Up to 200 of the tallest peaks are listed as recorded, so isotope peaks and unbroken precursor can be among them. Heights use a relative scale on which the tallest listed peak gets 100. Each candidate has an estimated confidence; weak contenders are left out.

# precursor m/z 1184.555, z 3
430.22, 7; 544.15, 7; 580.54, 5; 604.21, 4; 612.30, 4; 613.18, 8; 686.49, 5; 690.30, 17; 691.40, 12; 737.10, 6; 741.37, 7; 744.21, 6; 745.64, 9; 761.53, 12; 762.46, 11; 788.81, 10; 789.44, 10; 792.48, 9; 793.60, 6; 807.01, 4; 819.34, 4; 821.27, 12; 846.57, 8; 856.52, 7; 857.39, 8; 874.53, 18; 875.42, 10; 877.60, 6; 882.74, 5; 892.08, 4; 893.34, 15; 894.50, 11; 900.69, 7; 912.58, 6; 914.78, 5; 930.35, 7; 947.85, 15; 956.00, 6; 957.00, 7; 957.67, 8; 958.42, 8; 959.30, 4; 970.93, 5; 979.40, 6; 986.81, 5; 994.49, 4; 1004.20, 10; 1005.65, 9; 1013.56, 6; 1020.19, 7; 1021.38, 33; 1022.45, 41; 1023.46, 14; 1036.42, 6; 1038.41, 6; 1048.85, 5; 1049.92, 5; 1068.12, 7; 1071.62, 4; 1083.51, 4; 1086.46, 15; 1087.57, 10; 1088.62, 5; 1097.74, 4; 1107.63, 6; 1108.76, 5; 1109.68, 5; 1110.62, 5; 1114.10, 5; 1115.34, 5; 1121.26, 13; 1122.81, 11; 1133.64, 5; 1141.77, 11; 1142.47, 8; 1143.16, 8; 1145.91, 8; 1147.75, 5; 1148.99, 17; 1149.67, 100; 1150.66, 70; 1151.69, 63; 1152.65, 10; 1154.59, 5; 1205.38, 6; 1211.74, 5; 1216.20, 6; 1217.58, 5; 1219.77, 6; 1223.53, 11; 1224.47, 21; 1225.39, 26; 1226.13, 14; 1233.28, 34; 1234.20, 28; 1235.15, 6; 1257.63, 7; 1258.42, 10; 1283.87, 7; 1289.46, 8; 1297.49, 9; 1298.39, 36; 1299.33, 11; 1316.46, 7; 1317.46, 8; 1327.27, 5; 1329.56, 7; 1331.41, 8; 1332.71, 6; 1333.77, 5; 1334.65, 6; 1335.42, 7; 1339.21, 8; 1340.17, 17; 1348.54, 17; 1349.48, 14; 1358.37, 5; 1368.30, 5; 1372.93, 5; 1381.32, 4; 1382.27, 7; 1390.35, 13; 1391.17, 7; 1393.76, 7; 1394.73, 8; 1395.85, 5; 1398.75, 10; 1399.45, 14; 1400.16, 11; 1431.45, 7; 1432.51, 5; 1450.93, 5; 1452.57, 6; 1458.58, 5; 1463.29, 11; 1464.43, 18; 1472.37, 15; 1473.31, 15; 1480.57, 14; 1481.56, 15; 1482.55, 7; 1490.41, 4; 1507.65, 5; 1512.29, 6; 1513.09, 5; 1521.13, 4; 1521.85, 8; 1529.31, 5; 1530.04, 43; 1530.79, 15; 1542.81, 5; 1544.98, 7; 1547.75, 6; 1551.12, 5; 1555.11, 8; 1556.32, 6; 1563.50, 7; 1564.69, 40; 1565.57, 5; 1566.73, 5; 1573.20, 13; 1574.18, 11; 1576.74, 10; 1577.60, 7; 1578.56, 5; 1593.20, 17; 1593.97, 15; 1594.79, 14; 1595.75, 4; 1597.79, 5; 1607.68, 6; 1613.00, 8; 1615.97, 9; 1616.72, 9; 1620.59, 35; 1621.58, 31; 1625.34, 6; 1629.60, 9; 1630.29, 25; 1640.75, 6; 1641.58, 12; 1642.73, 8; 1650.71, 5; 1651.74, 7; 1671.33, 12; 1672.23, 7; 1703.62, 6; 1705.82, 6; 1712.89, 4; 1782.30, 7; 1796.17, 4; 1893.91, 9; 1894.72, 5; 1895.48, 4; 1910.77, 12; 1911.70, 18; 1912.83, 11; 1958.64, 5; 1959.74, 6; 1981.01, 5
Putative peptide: FRC[+57.0215]PEALFQPSFLGMESC[+57.0215]GIHETTFN[+0.9840]SIM[+15.9949]K
Reliability: likely, 80%
Explained peaks:
690.30 b5
761.53 b6
874.53 b7
875.42 b7 isotope
958.42 y8
959.30 y8 isotope
1021.38 b8
1149.67 b9
1150.66 b9 isotope
1224.47 y10
1233.28 b21 2+
1297.49 b22 2+
1348.54 b23 2+
1394.73 y12
1395.85 y12 isotope
1398.75 b24 2+
1463.29 b25-H2O 2+
1472.37 b25 2+
1480.57 b12
1481.56 b12 isotope
1530.04 b26 2+
1573.20 b27 2+
1576.74 b13-NH3
1577.60 b13-NH3 isotope
1620.59 b28-H2O 2+
1629.60 b28 2+
1641.58 y14
1642.73 y14 isotope
1650.71 b14
1910.77 b16

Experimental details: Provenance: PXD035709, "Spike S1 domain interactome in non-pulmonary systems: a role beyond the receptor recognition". Organism of origin: Homo sapiens. The sample: strain: HK-2 (kidney); material: cell membrane protein extract; treatment: pre-clearing control (naked protein G beads); extract: protein G bead eluate (5% SDS). Protease for the digest: trypsin. Instrument = LTQ; fragmentation = CID. Fragments were measured at unit resolution, so match them within 0.5 m/z.